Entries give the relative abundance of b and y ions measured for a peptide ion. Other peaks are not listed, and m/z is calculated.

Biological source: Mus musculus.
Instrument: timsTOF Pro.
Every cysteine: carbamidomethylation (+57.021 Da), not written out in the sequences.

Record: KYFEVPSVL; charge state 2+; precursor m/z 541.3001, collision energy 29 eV
415.255 17 y4, 439.234 14 b3, 514.324 14 y5, 568.277 16 b4, 667.345 100 b5, 851.430 43 b7, 950.498 36 b8

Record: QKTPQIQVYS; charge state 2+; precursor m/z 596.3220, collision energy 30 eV
358.208 64 b3, 368.182 55 y3, 455.261 37 b4, 496.240 59 y4, 583.320 100 b5, 609.324 85 y5, 696.404 40 b6, 824.462 73 b7, 834.436 24 y7, 923.531 39 b8

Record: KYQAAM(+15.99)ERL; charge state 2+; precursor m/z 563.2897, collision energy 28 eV
417.246 14 y3, 420.224 36 b3, 491.261 25 b4, 562.298 17 b5, 564.281 18 y4, 635.318 31 y5, 706.355 78 y6, 709.334 10 b6, 834.414 100 y7, 838.376 2 b7,
997.477 65 y8

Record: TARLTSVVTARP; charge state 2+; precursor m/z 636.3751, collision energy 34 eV
329.193 74 b3, 442.277 63 b4, 543.325 63 y5, 630.357 30 b6, 729.425 100 y7, 828.494 68 b8, 830.473 80 y8, 943.557 53 y9, 1000.579 54 b10

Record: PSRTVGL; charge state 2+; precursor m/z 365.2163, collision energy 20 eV
341.193 19 b3, 442.241 12 b4, 541.309 18 b5, 545.341 15 y5, 598.331 31 b6, 632.373 100 y6

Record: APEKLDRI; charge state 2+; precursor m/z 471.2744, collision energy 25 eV
298.140 54 b3, 403.230 70 y3, 426.235 27 b4, 516.314 21 y4, 539.319 27 b5, 644.409 53 y5, 654.346 25 b6, 773.452 100 y6, 870.504 39 y7

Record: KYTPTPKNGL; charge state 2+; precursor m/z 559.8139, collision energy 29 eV
393.213 81 b3, 528.314 34 y5, 591.314 39 b5, 629.362 10 y6, 726.414 100 y7, 816.461 26 b7, 827.462 40 y8, 987.526 42 b9, 990.525 44 y9

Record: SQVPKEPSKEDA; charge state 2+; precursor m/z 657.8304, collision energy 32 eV
315.166 66 b3, 462.219 78 y4, 540.314 53 b5, 646.304 48 y6, 669.357 100 b6, 1000.495 88 y9, 1099.563 47 y10

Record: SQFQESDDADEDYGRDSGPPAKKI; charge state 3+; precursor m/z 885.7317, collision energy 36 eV
363.166 45 b3, 491.225 79 b4, 620.267 76 b5, 644.854 49 y12++, 653.434 57 y6, 710.456 19 y7, 766.889 65 y14++, 797.488 32 y8, 824.402 50 y15++, 859.921 66 y16++,
917.434 62 y17++, 974.948 45 y18++, 1008.391 100 b9, 1018.464 74 y19++, 1082.985 72 y20++

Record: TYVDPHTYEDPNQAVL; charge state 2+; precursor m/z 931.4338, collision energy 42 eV
364.187 68 b3, 430.266 79 y4, 479.214 100 b4, 544.309 38 y5, 641.362 85 y6, 713.325 89 b6, 756.389 73 y7, 814.373 76 b7, 885.431 62 y8, 977.436 53 b8

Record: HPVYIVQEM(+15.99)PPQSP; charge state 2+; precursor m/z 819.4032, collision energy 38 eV
428.214 77 y4, 497.251 44 b4, 525.267 100 y5, 610.335 33 b5, 709.403 38 b6, 837.462 21 b7, 929.403 11 y8, 966.504 25 b8